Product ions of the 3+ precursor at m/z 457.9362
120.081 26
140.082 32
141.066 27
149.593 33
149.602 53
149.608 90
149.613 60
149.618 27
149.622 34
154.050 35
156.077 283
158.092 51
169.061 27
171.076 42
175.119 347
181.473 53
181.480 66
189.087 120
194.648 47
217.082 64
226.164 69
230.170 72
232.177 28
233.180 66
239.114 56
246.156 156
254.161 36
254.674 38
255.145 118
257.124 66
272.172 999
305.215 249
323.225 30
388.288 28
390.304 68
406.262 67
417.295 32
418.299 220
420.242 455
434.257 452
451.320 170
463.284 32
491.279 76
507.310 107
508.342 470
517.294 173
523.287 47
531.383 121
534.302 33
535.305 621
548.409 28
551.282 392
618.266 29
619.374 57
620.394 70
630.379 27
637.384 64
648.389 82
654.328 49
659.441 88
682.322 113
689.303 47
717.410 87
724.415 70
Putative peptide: [TMTpro]-ETISEGK[TMTpro] [almost certain, 99%]
Chemical formula: C47[13C]14H104N10[15N]4O20
Calculated monoisotopic mass: 1370.7902 Da
Precursor mass error: -2.5 ppm
Bonds covered: 6 of 6
Protein's organism: Mus musculus
Observed mass: 1370.787 Da
Residues whose order the peaks leave open: none
Fragment matches:
y(1) 451.320
y(1) 2+ 226.164
y(2) 508.342
y(2) 2+ 254.674
y(3) 637.384
y(4) 724.415
b(1) 434.257
b(2) 535.305
b(3) 648.389
y(3)-H2O 619.374
b(2)-H2O 517.294
b(3)-H2O 630.379
b(4)-H2O 717.410
a(1) 406.262
a(2) 507.310
a(3) 620.394
cleaved tag 305.215

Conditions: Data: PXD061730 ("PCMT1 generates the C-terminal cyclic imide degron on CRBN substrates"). Species listed for the study: Homo sapiens and Mus musculus. Sample details: run type: fraction series; material: hippocampus; tmt channels: wild type and Crbn knockout mice (4 each); fraction: 14. Enzyme: trypsin. Instrument: Orbitrap Eclipse, HCD.